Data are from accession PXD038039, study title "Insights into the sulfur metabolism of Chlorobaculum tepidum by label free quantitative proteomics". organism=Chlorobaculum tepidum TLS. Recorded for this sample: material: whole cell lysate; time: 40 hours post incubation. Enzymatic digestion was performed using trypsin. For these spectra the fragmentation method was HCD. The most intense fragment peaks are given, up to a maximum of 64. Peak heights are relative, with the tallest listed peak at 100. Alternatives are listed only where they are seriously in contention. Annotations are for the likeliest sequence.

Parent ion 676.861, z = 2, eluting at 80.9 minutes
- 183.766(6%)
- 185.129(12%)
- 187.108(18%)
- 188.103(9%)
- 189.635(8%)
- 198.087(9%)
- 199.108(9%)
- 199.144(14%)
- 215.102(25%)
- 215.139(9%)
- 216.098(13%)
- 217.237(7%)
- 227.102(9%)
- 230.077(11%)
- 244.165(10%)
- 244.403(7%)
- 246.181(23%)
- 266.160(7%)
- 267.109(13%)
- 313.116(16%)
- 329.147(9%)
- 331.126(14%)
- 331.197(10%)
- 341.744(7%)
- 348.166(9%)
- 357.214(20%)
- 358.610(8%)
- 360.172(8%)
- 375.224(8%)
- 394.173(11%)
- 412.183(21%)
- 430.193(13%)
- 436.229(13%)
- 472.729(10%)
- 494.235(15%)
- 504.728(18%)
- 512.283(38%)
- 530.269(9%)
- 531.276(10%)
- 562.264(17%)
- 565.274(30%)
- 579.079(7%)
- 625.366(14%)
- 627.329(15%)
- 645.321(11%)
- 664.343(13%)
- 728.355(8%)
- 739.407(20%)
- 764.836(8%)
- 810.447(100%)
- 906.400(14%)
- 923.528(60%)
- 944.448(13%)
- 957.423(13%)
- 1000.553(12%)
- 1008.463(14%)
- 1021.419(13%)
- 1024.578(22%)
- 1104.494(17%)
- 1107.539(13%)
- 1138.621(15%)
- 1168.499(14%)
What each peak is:
mz,ion
246.181,y2
375.224,y3
512.283,y4
625.366,y5
739.407,y6
810.447,y7
923.528,y8
1024.578,y9
1138.621,y10
627.329,y11^2
215.102,b2
329.147,b3
430.193,b4
728.355,b7
1107.539,b10
357.214,y3-H2O
412.183,b4-H2O
187.108,a2
185.129,internal LA
188.103,internal NT-CO
198.087,internal NT-H2O
215.139,internal TL
216.098,internal NT
230.077,internal DN
267.109,internal HE
313.116,internal DNT-H2O
331.126,internal DNT
436.229,internal ANLH
494.235,internal NLHE
What it could be: {"VDNTLANLHEVK": "99%"}
Modified residues: none
Chemical formula: C58H97N17O20
Calculated mass: 1351.7096 Da
Matched intensity: 61%
Cleavages seen: 10 of 11
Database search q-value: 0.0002
Specificity: one end was not made by the enzyme